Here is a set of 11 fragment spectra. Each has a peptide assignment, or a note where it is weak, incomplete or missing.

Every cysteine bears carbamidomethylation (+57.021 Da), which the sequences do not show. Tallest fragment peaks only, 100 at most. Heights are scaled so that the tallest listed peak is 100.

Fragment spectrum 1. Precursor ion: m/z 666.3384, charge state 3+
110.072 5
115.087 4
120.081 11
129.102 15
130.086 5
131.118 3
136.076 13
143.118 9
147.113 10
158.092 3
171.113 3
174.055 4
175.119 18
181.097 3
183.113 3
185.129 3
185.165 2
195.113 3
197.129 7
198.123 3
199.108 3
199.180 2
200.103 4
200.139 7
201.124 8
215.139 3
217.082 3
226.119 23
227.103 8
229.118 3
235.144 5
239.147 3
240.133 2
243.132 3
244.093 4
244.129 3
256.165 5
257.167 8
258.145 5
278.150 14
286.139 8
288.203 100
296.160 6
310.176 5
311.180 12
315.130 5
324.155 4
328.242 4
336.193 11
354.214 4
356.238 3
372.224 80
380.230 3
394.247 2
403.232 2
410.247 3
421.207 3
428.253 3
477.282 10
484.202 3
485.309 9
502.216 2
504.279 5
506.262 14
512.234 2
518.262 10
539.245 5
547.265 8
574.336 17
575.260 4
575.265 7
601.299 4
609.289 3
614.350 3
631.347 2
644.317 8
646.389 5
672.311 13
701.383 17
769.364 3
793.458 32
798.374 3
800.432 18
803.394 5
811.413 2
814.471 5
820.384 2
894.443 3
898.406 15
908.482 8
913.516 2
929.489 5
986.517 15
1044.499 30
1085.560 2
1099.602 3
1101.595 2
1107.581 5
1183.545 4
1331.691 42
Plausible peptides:
1) AKT(+79.97)PPPPEIGDLSEIPQK (0.95)
Calculated monoisotopic mass: 1995.9918 Da
Intensity explained: 38%
Neutral mass: 1995.993 Da
Residues the ladder does not order: A1-K2, T3-P5, P16-Q17
Fragment assignments: 129.102 (y1-H2O); 130.086 (y1-NH3); 147.113 (y1); 183.113 (b2-NH3); 200.139 (b2); 239.147 (b5-H3PO4++); 258.145 (y2-NH3); 286.139 (internal-IGD); 324.155 (internal-PPE); 354.214 (y3-H2O); 372.224 (y3); 380.230 (b4-H3PO4); 421.207 (internal-PPPE); 477.282 (b5-H3PO4); 485.309 (y4); 512.234 (internal-PEIGD); 518.262 (internal-PPPPE); 547.265 (a5); 574.336 (b6-H3PO4); 575.260 (b5); 609.289 (internal-PPEIGD); 614.350 (y5); 631.347 (internal-PPPPEI); 644.317 (a6); 672.311 (b6); 701.383 (y6); 769.364 (b7); 800.432 (b8-H3PO4); 814.471 (y7); 898.406 (b8); 913.516 (b9-H3PO4); 929.489 (y8); 986.517 (y9); 1085.560 (b11-H3PO4); 1099.602 (y10); 1183.545 (b11)

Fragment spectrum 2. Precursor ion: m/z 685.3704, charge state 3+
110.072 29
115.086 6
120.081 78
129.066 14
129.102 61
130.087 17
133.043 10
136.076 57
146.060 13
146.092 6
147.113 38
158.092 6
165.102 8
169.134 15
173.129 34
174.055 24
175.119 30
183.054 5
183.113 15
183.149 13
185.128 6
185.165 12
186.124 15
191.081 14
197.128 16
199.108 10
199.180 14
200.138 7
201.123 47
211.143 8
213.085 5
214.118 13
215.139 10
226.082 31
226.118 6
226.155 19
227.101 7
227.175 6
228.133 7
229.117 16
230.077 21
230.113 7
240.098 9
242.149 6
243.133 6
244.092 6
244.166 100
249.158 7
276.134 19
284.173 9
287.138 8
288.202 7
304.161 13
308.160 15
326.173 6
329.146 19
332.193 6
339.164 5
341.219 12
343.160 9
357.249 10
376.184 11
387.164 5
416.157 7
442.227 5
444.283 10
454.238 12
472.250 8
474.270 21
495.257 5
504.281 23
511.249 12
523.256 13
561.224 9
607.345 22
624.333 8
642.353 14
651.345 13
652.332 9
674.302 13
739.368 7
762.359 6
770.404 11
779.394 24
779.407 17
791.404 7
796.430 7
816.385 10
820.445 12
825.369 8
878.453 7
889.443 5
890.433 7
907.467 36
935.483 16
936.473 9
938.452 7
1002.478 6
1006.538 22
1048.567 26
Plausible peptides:
1) KYP(+15.99)VFQQVIDNVYSIPK (0.50)
2) anything else (0.50)
Neutral mass: 2053.089 Da
Fragment assignments: 120.081 (imm. F); 129.102 (y1-H2O); 130.087 (y1-NH3); 136.076 (imm. Y); 147.113 (y1); 226.155 (y2-H2O); 244.166 (y2); 329.146 (internal-DNV); 341.219 (internal-QVI); 343.160 (internal-IDN); 357.249 (y3); 376.184 (internal-YP(+15.99)V); 442.227 (internal-VIDN); 444.283 (y4); 454.238 (b7++); 495.257 (b8-NH3++); 504.281 (b4); 523.256 (internal-YP(+15.99)VF); 607.345 (y5); 651.345 (b5); 779.407 (b6); 890.433 (b7-NH3); 907.467 (b7); 935.483 (y8); 1006.538 (b8); 1048.567 (y9)

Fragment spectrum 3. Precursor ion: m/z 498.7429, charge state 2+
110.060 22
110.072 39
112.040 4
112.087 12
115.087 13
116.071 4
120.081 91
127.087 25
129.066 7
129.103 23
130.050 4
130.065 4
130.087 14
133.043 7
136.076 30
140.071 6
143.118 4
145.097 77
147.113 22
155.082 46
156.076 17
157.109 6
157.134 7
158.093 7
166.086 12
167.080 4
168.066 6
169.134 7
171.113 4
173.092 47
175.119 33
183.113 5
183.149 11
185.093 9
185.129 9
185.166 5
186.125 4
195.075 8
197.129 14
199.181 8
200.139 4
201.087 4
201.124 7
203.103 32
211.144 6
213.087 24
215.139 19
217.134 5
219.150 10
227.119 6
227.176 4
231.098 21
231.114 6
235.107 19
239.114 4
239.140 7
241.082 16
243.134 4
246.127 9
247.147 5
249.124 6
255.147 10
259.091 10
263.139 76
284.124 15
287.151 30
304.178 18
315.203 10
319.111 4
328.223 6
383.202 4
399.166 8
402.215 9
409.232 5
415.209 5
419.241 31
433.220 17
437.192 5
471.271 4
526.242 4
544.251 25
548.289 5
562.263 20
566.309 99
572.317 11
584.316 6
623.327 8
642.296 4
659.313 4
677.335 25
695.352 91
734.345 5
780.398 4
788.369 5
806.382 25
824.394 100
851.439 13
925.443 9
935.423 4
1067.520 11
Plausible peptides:
1) ATEEFRPF (0.99)
Calculated monoisotopic mass: 995.4712 Da
Intensity explained: 57%
Neutral mass: 995.471 Da
Termini: one end was not made by the enzyme
Residues the ladder does not order: none
Fragment assignments: 112.087 (imm. R-NH3); 120.081 (imm. F); 145.097 (a2); 155.082 (b2-H2O); 166.086 (y1); 173.092 (b2); 203.103 (internal-TE-CO); 213.087 (internal-TE-H2O); 231.098 (internal-TE); 241.082 (internal-EE-H2O); 259.091 (internal-EE); 263.139 (y2); 284.124 (b3-H2O); 304.178 (internal-FR); 402.215 (y3-NH3); 415.209 (internal-EFR-H2O); 419.241 (y3); 433.220 (internal-EFR); 562.263 (internal-EEFR); 566.309 (y4); 677.335 (y5-H2O); 695.352 (y5); 734.345 (b6); 806.382 (y6-H2O); 824.394 (y6); 925.443 (y7)

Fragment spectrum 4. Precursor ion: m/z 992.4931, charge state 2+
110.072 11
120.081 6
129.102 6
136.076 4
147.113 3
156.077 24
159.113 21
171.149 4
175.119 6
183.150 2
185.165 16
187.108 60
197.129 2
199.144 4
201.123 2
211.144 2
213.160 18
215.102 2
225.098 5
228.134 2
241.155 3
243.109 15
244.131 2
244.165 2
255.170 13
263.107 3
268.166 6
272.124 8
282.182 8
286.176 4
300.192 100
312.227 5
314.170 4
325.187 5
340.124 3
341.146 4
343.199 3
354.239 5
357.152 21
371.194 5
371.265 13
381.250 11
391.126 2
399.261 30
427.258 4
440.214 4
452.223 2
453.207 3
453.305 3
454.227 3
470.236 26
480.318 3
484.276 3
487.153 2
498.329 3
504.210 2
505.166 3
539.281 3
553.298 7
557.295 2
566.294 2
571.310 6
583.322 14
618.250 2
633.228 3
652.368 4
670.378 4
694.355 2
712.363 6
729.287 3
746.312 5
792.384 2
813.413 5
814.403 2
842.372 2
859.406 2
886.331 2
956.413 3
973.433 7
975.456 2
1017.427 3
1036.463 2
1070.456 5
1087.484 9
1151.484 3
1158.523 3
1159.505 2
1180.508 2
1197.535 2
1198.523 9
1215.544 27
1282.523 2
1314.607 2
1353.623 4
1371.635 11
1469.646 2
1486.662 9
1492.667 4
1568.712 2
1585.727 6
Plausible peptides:
1) SVLVVDGVGANCTEILNSH (0.99)
Calculated monoisotopic mass: 1982.9731 Da
Intensity explained: 78%
Neutral mass: 1982.972 Da
Termini: one end was not made by the enzyme
Residues the ladder does not order: S1-V2
Fragment assignments: 110.072 (imm. H); 156.077 (y1); 159.113 (a2); 171.149 (internal-VV-CO); 185.165 (internal-VL-CO); 187.108 (b2); 199.144 (internal-VV); 213.160 (internal-VL); 215.102 (internal-VD); 225.098 (y2-H2O); 228.134 (internal-LN); 243.109 (y2); 272.124 (internal-VDG); 282.182 (b3-H2O); 300.192 (b3); 312.227 (internal-VLV); 314.170 (internal-VVD); 340.124 (y3-NH3); 357.152 (y3); 371.194 (internal-VVDG); 371.265 (a4); 381.250 (b4-H2O); 391.126 (internal-CTE); 399.261 (b4); 427.258 (internal-LVVD); 452.223 (y4-H2O); 453.207 (y4-NH3); 470.236 (y4); 480.318 (b5-H2O); 498.329 (b5); 504.210 (internal-CTEI); 566.294 (y5-NH3); 583.322 (y5); 652.368 (b7-H2O); 670.378 (b7); 694.355 (y6-H2O); 712.363 (y6); 813.413 (y7); 956.413 (y8-NH3); 973.433 (y8); 1070.456 (y9-NH3); 1087.484 (y9); 1158.523 (y10); 1197.535 (y11-H2O); 1198.523 (y11-NH3); 1215.544 (y11); 1314.607 (y12); 1353.623 (y13-H2O); 1371.635 (y13); 1469.646 (y14-NH3); 1486.662 (y14); 1568.712 (y15-NH3); 1585.727 (y15)

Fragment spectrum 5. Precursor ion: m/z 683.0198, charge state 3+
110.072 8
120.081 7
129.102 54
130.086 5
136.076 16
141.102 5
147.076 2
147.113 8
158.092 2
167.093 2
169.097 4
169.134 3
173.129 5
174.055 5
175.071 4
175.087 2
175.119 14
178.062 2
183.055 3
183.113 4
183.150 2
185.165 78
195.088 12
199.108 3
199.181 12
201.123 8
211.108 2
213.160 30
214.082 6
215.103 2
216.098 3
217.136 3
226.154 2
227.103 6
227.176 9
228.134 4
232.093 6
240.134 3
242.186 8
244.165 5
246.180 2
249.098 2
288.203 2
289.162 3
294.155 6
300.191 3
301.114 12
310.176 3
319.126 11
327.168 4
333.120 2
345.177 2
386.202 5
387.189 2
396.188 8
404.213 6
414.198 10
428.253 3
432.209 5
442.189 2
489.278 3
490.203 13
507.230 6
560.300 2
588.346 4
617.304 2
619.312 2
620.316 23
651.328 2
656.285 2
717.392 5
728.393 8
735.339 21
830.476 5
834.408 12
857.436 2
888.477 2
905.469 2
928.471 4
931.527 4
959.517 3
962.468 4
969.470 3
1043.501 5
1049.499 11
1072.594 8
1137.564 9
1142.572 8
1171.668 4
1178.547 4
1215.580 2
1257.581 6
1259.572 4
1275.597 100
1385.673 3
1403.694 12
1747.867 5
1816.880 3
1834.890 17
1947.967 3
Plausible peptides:
1) VLSSGSLKPESQVDIW(+31.99)NR (0.90)
Calculated monoisotopic mass: 2046.0382 Da
Intensity explained: 57%
Neutral mass: 2046.038 Da
Residues the ladder does not order: S4-L7
Fragment assignments: 147.076 (internal-SS-CO); 158.092 (y1-NH3); 173.129 (internal-LS-CO); 175.071 (internal-SS); 175.119 (y1); 183.113 (internal-LS-H2O); 185.165 (a2); 199.108 (internal-PE-CO); 201.123 (internal-LS); 213.160 (b2); 214.082 (internal-SSG-H2O); 215.103 (internal-VD); 216.098 (internal-SQ); 226.154 (internal-KP); 227.103 (internal-PE); 228.134 (internal-QV); 232.093 (internal-SSG); 242.186 (internal-LK); 289.162 (y2); 300.191 (b3); 319.126 (internal-SSGS); 333.120 (internal-W(+31.99)N); 345.177 (internal-LSSG); 490.203 (y3-NH3); 507.230 (y3); 620.316 (y4); 656.285 (internal-PESQVD); 735.339 (y5); 834.408 (y6); 962.468 (y7); 1049.499 (y8); 1178.547 (y9); 1257.581 (y10-H2O); 1275.597 (y10); 1385.673 (y11-H2O); 1403.694 (y11); 1747.867 (y15); 1816.880 (y16-H2O); 1834.890 (y16); 1947.967 (y17)

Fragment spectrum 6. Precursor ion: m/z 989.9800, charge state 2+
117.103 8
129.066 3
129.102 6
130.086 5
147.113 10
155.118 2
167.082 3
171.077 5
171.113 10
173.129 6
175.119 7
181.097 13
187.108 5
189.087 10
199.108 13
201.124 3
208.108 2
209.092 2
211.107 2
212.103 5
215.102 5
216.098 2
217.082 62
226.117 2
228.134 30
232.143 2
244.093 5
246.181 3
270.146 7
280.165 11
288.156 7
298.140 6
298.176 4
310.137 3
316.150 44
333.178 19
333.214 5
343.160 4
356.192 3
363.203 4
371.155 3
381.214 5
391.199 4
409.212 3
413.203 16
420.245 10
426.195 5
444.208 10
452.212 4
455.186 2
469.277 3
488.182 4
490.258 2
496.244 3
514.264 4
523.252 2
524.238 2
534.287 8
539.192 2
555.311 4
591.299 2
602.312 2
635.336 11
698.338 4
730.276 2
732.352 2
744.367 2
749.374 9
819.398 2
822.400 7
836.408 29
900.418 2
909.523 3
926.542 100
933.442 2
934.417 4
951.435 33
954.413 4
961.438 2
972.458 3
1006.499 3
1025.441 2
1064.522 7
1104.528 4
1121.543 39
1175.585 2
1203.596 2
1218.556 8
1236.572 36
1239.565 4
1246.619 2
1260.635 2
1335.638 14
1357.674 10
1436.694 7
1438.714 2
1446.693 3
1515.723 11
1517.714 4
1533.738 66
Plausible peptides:
1) TDVQPTVN(+0.98)GIDSNTNSSVK with an M+2 precursor (0.90)
Calculated monoisotopic mass: 1975.9334 Da
Intensity explained: 67%
Neutral mass: 1977.945 Da (M+2 peak)
Residues the ladder does not order: T1-D2
Fragment assignments: 129.102 (y1-H2O); 130.086 (y1-NH3); 147.113 (y1); 171.113 (internal-GI); 173.129 (internal-TV-CO); 181.097 (internal-PT-H2O); 187.108 (internal-SV); 189.087 (a2); 199.108 (internal-PT); 201.124 (internal-TV); 215.102 (internal-DV); 216.098 (internal-NT); 217.082 (b2); 226.117 (internal-QP); 228.134 (internal-VQ); 246.181 (y2); 280.165 (internal-PTV-H2O); 288.156 (a3); 298.140 (b3-H2O); 298.176 (internal-PTV); 316.150 (b3); 333.214 (y3); 343.160 (internal-DVQ); 413.203 (internal-PTVN(+0.98)); 420.245 (y4); 426.195 (b4-H2O); 444.208 (b4); 523.252 (b5-H2O); 524.238 (b5-NH3); 534.287 (y5); 635.336 (y6); 732.352 (y7-NH3); 749.374 (y7); 822.400 (y16-H2O++); 836.408 (y8); 934.417 (y9-NH3); 951.435 (y9); 1064.522 (y10); 1121.543 (y11); 1218.556 (y12-H2O); 1236.572 (y12); 1335.638 (y13); 1436.694 (y14); 1515.723 (y15-H2O); 1533.738 (y15)

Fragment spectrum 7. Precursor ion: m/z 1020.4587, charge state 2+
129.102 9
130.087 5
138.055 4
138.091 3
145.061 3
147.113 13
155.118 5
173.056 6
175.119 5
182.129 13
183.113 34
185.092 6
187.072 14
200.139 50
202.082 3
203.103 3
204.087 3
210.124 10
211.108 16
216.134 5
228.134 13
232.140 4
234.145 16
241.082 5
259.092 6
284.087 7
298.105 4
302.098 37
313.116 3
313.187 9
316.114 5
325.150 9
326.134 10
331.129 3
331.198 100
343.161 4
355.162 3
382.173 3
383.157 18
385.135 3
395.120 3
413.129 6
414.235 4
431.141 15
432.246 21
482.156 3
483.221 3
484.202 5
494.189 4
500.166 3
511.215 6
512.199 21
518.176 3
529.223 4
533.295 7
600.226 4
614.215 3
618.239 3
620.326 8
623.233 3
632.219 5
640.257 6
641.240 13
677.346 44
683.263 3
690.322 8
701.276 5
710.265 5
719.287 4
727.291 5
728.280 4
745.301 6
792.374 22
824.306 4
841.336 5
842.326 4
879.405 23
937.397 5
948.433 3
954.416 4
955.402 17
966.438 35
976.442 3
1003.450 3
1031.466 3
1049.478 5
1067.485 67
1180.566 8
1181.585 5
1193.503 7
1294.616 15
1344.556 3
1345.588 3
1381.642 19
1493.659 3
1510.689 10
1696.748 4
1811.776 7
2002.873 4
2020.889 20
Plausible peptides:
1) QVDGEESNITSSN(+0.98)GSTTPSK with an M+1 precursor (0.90)
Calculated monoisotopic mass: 2037.8975 Da
Intensity explained: 79%
Neutral mass: 2038.903 Da (M+1 peak)
Residues the ladder does not order: Q1-V2, G4-E5
Fragment assignments: 129.102 (y1-H2O); 130.087 (y1-NH3); 145.061 (internal-GS); 147.113 (y1); 173.056 (internal-DG); 185.092 (internal-PS); 187.072 (internal-GE); 200.139 (a2); 202.082 (internal-SN); 203.103 (internal-TT); 210.124 (b2-H2O); 211.108 (b2-NH3); 216.134 (y2-H2O); 228.134 (b2); 234.145 (y2); 241.082 (internal-EE-H2O); 259.092 (internal-EE); 284.087 (internal-DGE-H2O); 298.105 (internal-GEE-H2O); 302.098 (internal-DGE); 313.187 (y3-H2O); 316.114 (internal-GEE); 325.150 (b3-H2O); 326.134 (b3-NH3); 331.198 (y3); 343.161 (b3); 382.173 (b4-H2O); 383.157 (b4-NH3); 414.235 (y4-H2O); 431.141 (internal-DGEE); 432.246 (y4); 511.215 (b5-H2O); 512.199 (b5-NH3); 529.223 (b5); 533.295 (y5); 620.326 (y6); 640.257 (b6-H2O); 641.240 (b6-NH3); 677.346 (y7); 727.291 (b7-H2O); 728.280 (b7-NH3); 745.301 (b7); 792.374 (y8); 841.336 (b8-H2O); 879.405 (y9); 948.433 (y10-H2O); 954.416 (b9-H2O); 955.402 (b9-NH3); 966.438 (y10); 1049.478 (y11-H2O); 1067.485 (y11); 1180.566 (y12); 1294.616 (y13); 1344.556 (b13-H2O); 1381.642 (y14); 1493.659 (y15-NH3); 1510.689 (y15); 1696.748 (y17); 1811.776 (y18)

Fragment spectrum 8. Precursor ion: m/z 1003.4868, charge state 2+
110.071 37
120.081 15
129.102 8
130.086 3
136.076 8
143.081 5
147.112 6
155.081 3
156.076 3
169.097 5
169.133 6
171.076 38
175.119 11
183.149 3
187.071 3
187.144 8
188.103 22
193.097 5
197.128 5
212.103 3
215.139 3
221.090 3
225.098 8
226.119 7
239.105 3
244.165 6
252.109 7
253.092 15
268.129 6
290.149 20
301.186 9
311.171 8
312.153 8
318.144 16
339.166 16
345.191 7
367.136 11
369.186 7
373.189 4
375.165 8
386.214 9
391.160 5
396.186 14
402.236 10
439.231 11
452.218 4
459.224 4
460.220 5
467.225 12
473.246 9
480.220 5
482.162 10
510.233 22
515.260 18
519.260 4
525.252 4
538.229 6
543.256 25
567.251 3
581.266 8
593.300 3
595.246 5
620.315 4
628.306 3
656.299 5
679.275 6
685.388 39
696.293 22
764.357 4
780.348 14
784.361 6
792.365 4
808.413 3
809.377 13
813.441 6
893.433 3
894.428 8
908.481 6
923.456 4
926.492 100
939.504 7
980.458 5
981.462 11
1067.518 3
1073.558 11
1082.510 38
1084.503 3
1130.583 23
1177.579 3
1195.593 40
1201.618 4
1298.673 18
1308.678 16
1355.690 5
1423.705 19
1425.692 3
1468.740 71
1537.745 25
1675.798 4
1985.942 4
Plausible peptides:
1) GYP(+15.99)GFP(+15.99)GPAGFP(+15.99)GAP(+15.99)GLTGPK (0.60)
2) anything else (0.40)
Neutral mass: 2004.959 Da
Fragment assignments: 120.081 (imm. F); 129.102 (y1-H2O); 130.086 (y1-NH3); 136.076 (imm. Y); 147.112 (y1); 193.097 (a2); 221.090 (b2); 226.119 (internal-GPA); 244.165 (y2); 268.129 (internal-P(+15.99)GP); 301.186 (y3); 318.144 (internal-P(+15.99)GF); 339.166 (internal-P(+15.99)GPA); 373.189 (internal-PAGF); 375.165 (internal-GFP(+15.99)G); 391.160 (b4); 396.186 (internal-P(+15.99)GPAG); 402.236 (y4); 510.233 (a5); 538.229 (b5); 543.256 (internal-P(+15.99)GPAGF); 685.388 (y7); 808.413 (y17++); 813.441 (y9); 893.433 (y19++); 908.481 (y10-H2O); 926.492 (y10); 1073.558 (y11); 1130.583 (y12); 1201.618 (y13); 1298.673 (y14); 1355.690 (y15); 1468.740 (y16)

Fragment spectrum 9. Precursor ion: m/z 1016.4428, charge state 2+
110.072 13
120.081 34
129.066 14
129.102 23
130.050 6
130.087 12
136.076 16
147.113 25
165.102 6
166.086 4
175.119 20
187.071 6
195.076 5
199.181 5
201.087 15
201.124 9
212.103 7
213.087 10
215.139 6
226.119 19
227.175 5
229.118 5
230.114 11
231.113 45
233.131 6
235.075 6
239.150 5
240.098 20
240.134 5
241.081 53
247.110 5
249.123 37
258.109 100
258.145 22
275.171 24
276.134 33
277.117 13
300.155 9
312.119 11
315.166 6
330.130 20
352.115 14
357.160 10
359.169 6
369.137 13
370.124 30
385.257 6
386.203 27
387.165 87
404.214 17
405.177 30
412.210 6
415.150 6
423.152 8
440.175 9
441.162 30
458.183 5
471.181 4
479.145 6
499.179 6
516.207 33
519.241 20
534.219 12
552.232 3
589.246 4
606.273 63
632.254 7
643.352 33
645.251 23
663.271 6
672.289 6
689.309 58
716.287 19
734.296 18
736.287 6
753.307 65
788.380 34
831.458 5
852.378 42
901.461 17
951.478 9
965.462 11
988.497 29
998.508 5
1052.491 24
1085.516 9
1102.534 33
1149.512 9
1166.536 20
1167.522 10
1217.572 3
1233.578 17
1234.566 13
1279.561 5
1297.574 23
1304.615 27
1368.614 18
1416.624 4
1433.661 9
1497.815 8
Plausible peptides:
1) EFQEEAMNSLVM(+15.99)SDEQK with an M+1 precursor (0.99)
Calculated monoisotopic mass: 2029.8609 Da
Intensity explained: 69%
Neutral mass: 2030.871 Da (M+1 peak)
Residues the ladder does not order: E1-F2
Fragment assignments: 120.081 (imm. F); 129.102 (y1-H2O); 130.087 (y1-NH3); 147.113 (y1); 201.087 (internal-EA); 201.124 (internal-SL); 230.114 (internal-QE-CO); 235.075 (internal-M(+15.99)S); 240.098 (internal-QE-H2O); 247.110 (internal-VM(+15.99)); 249.123 (a2); 258.109 (internal-QE); 258.145 (y2-NH3); 275.171 (y2); 276.134 (internal-FQ); 277.117 (b2); 312.119 (internal-EEA-H2O); 315.166 (internal-NSL); 330.130 (internal-EEA); 386.203 (y3-H2O); 387.165 (b3-H2O); 404.214 (y3); 405.177 (b3); 479.145 (internal-M(+15.99)SDE); 516.207 (b4-H2O); 519.241 (y4); 534.219 (b4); 589.246 (y5-NH3); 606.273 (y5); 645.251 (b5-H2O); 689.309 (y6-CH4SO); 716.287 (b6-H2O); 734.296 (b6); 736.287 (y6-NH3); 753.307 (y6); 788.380 (y7-CH4SO); 852.378 (y7); 901.461 (y8-CH4SO); 965.462 (y8); 988.497 (y9-CH4SO); 1052.491 (y9); 1102.534 (y10-CH4SO); 1149.512 (y10-NH3); 1166.536 (y10); 1233.578 (y11-CH4SO); 1279.561 (y11-H2O); 1297.574 (y11); 1304.615 (y12-CH4SO); 1368.614 (y12); 1433.661 (y13-CH4SO)

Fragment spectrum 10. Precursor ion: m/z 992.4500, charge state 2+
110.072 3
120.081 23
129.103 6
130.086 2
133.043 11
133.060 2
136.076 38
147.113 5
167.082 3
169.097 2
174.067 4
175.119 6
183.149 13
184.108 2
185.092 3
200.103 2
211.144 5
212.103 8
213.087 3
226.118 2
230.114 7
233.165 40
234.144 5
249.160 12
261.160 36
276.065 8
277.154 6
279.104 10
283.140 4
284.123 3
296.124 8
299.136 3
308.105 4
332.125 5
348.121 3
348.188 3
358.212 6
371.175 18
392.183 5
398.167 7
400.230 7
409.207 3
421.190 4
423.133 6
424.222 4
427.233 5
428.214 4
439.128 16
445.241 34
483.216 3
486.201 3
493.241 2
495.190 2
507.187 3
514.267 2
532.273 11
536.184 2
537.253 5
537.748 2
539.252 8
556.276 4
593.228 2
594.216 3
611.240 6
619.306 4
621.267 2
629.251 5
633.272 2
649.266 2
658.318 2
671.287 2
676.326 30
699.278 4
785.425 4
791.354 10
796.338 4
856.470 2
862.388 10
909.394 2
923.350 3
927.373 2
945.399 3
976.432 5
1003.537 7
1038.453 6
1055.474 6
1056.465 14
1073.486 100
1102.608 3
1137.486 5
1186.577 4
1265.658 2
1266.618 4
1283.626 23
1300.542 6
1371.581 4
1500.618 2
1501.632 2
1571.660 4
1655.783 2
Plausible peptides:
1) FLYDCPIPNADGSSPNSK with an M+2 precursor (0.99)
Calculated monoisotopic mass: 1980.8887 Da
Intensity explained: 75%
Neutral mass: 1982.885 Da (M+2 peak)
Residues the ladder does not order: F1-L2
Fragment assignments: 120.081 (imm. F); 129.103 (y1-H2O); 130.086 (y1-NH3); 133.043 (imm. C(cam)); 136.076 (imm. Y); 147.113 (y1); 167.082 (internal-SP-H2O); 183.149 (internal-PI-CO); 184.108 (internal-PN-CO); 185.092 (internal-SP); 211.144 (internal-PI); 212.103 (internal-PN); 233.165 (a2); 234.144 (y2); 249.160 (internal-LY-CO); 261.160 (b2); 276.065 (internal-DC); 277.154 (internal-LY); 283.140 (internal-PNA); 299.136 (internal-SPN); 348.188 (y3); 371.175 (internal-CPI); 392.183 (internal-LYD); 398.167 (internal-PNAD); 424.222 (b3); 427.233 (y4-H2O); 428.214 (y4-NH3); 439.128 (internal-YDC); 445.241 (y4); 486.201 (internal-DCPI); 514.267 (y5-H2O); 532.273 (y5); 536.184 (internal-YDCP); 537.253 (y11++); 539.252 (b4); 619.306 (y6); 658.318 (y7-H2O); 671.287 (a5); 676.326 (y7); 699.278 (b5); 791.354 (y8); 796.338 (b6); 862.388 (y9); 909.394 (y17-NH3++); 976.432 (y10); 1055.474 (y11-H2O); 1056.465 (y11-NH3); 1073.486 (y11); 1186.577 (y12); 1283.626 (y13)

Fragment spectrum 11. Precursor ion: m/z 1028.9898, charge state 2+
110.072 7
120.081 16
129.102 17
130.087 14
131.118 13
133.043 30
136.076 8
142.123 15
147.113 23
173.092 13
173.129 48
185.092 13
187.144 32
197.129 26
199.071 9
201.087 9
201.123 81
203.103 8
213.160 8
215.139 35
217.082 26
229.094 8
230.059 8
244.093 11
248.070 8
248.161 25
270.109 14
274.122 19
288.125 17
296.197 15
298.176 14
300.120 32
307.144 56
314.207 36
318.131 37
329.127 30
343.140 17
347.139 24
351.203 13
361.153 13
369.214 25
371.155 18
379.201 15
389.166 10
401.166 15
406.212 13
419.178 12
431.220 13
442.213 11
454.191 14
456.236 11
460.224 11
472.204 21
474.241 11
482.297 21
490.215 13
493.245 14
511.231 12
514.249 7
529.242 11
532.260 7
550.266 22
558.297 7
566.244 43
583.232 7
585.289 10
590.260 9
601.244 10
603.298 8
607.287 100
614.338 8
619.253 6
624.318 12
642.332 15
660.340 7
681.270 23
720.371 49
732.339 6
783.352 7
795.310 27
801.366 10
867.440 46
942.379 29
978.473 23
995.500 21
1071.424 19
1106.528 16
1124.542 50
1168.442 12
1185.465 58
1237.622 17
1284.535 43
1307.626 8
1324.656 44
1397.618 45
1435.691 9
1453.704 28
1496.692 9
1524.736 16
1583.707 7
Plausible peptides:
1) ITTDTAESIEQFLGGNMTK with an M+1 precursor (0.90)
Calculated monoisotopic mass: 2054.9830 Da
Intensity explained: 44%
Neutral mass: 2055.965 Da (M+1 peak)
Residues the ladder does not order: I1-T2, T3-T5
Fragment assignments: 120.081 (imm. F); 129.102 (y1-H2O); 130.087 (y1-NH3); 147.113 (y1); 187.144 (a2); 197.129 (b2-H2O); 215.139 (b2); 229.094 (internal-GGN); 248.161 (y2); 298.176 (b3-H2O); 300.120 (internal-TTD-H2O); 318.131 (internal-TTD); 329.127 (internal-NMT-H2O); 347.139 (internal-NMT); 379.201 (y3); 389.166 (internal-TDTA); 419.178 (internal-TTDT); 493.245 (y4); 514.249 (b5-H2O); 532.260 (b5); 550.266 (y5); 585.289 (b6-H2O); 590.260 (y6-NH3); 603.298 (b6); 607.287 (y6); 720.371 (y7); 732.339 (b7); 801.366 (b8-H2O); 867.440 (y8); 978.473 (y9-NH3); 995.500 (y9); 1106.528 (y10-H2O); 1124.542 (y10); 1237.622 (y11); 1307.626 (y12-NH3); 1324.656 (y12); 1435.691 (y13-H2O); 1453.704 (y13); 1524.736 (y14)

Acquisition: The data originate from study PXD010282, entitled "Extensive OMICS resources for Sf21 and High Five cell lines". Species listed for the study: Spodoptera frugiperda and Trichoplusia ni. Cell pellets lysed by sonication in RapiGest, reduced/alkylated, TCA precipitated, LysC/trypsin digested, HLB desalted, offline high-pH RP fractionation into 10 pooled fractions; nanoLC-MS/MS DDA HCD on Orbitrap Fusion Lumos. The digesting enzyme was trypsin. Fragment peaks have been charge-reduced to 1+ wherever their charge could be determined.